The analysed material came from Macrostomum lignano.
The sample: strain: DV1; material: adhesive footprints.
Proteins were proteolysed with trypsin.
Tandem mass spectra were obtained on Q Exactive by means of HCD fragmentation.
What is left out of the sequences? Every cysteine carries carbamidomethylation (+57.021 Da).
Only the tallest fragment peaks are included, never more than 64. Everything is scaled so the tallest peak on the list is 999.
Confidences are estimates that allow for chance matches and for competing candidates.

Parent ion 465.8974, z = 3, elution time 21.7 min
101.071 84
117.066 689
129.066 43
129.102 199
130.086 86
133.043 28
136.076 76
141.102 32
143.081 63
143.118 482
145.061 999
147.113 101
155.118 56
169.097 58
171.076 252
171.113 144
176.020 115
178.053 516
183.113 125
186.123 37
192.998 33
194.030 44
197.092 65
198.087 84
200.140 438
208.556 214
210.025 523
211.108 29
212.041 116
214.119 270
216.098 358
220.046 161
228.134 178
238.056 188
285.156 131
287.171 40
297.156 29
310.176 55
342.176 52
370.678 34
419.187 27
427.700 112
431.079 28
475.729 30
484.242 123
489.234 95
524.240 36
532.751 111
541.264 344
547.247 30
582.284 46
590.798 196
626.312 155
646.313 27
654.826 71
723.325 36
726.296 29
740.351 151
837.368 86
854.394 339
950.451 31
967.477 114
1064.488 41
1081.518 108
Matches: {"SGAVNLNNCRYK": "firm, 99%"}
PTMs: only the fixed ones; Elemental formula: C57H94N20O19S; Monoisotopic mass: 1394.6725 Da; Share of listed intensity explained: 70%; Backbone bonds with an ion: 10 of 11; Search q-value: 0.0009; Observed mass: 1394.670 Da; Order taken from the database: C9-R10
What each peak is: 101.07 (int(GA-CO)), 117.07 (a2+), 129.07 (int(GA)), 129.10 (y1-H2O+), 130.09 (y1-NH3+), 133.04 (immonium C(cam)), 136.08 (immonium Y), 143.12 (int(AV-CO)), 145.06 (b2+), 147.11 (y1+), 171.11 (int(AV)), 186.12 (int(VN-CO)), 198.09 (b3-H2O+), 200.14 (int(NL-CO)), 214.12 (int(VN)), 216.10 (b3+), 228.13 (int(NL)), 285.16 (int(AVN)), 297.16 (b4-H2O+), 310.18 (y2+), 342.18 (int(NLN)), 370.68 (y5++), 419.19 (y6-NH3++), 427.70 (y6++), 475.73 (y7-NH3++), 484.24 (y7++), 532.75 (y8-NH3++), 541.26 (y8++), 582.28 (y9-NH3++), 590.80 (y9++), 626.31 (y4+), 646.31 (y11-NH3++), 654.83 (y11++), 723.33 (y5-NH3+), 740.35 (y5+), 837.37 (y6-NH3+), 854.39 (y6+), 950.45 (y7-NH3+), 967.48 (y7+), 1064.49 (y8-NH3+), 1081.52 (y8+)